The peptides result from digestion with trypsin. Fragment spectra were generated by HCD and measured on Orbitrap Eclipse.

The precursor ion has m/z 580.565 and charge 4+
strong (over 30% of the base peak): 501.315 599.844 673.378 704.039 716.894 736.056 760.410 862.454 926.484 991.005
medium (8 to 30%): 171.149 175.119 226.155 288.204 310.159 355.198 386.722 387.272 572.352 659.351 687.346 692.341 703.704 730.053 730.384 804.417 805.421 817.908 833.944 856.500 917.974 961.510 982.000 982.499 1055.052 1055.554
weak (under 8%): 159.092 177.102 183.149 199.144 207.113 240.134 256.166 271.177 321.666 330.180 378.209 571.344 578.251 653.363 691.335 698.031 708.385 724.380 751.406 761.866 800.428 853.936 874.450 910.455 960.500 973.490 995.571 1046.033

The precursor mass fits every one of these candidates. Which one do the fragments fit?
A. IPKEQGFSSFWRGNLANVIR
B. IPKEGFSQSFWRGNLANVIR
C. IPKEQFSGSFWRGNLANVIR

Best fit: A

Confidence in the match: almost certain, 99%
Identified fragments: [(159.092, "imm W"), (175.119, "y1"), (183.149, "a2"), (226.155, "internal PK"), (271.177, "y2-17"), (288.204, "y2"), (355.198, "internal PKE"), (387.272, "y3"), (501.315, "y4"), (572.352, "y5"), (599.844, "y10^2+"), (653.363, "b6"), (673.378, "y11^2+"), (687.346, "internal PKEQGF"), (703.704, "y18^3+"), (704.039, "y18^3+ 13C"), (708.385, "y12-17^2+"), (716.894, "y12^2+"), (736.056, "y19^3+"), (751.406, "y13-18^2+"), (760.410, "y13^2+"), (800.428, "b7"), (817.908, "b14^2+"), (833.944, "y14^2+"), (853.936, "y15-17^2+"), (856.500, "y8"), (862.454, "y15^2+"), (874.450, "b15^2+"), (917.974, "y16-17^2+"), (926.484, "y16^2+"), (982.000, "y17-18^2+"), (982.499, "y17-17^2+"), (991.005, "y17^2+"), (995.571, "y9-17"), (1055.052, "y18^2+"), (1055.554, "y18^2+ 13C")]
Likely co-fragmented peptide: VVGVLLGC[+57.0215]WR [z=2] - b2 199.144, b3 256.166, y4 578.251, y5 691.335, y6 804.417